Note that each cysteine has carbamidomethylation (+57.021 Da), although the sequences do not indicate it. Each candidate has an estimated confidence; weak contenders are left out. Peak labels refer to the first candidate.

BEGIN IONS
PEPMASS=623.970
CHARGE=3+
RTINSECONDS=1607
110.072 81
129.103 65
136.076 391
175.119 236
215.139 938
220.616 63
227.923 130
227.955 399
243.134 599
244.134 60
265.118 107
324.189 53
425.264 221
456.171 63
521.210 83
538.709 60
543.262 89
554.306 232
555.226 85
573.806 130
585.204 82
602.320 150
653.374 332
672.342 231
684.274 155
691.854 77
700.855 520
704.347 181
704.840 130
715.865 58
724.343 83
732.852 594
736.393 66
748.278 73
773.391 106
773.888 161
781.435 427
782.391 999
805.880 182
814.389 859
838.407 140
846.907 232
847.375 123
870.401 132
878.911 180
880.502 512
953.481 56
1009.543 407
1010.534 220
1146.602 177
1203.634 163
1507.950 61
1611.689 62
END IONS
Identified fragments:
175.119  y1
425.264  y3
554.306  y4
653.374  y5
781.435  y6
880.502  y7
1009.543  y8
1146.602  y9
573.806  y9 2+
1203.634  y10
602.320  y10 2+
704.347  y12 2+
732.852  y13 2+
814.389  y14 2+
543.262  y14 3+
878.911  y15 2+
243.134  b2
672.342  y12-CH4SO 2+
700.855  y13-CH4SO 2+
724.343  y13-NH3 2+
782.391  y14-CH4SO 2+
805.880  y14-NH3 2+
846.907  y15-CH4SO 2+
870.401  y15-NH3 2+
215.139  a2
110.072  immonium H
136.076  immonium Y
Top hit: LEYGGM[Oxidation]GHEVQVEHIR - 99%
Mods: oxidation on M6 | Calculated mass: 1868.8839 Da | Explained intensity: 77% | Backbone bonds with an ion: 13 of 15 | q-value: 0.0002 | From protein: Carboxymethylenebutenolidase homolog (Cmbl, G5B709) | Protein's organism: Heterocephalus glaber | Observed mass: 1868.888 Da

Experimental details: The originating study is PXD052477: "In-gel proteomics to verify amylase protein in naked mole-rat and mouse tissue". Species in the dataset: Mus musculus and Heterocephalus glaber. Enzyme: trypsin. The fragmentation method was HCD, and the measurements were made on Orbitrap Exploris 480.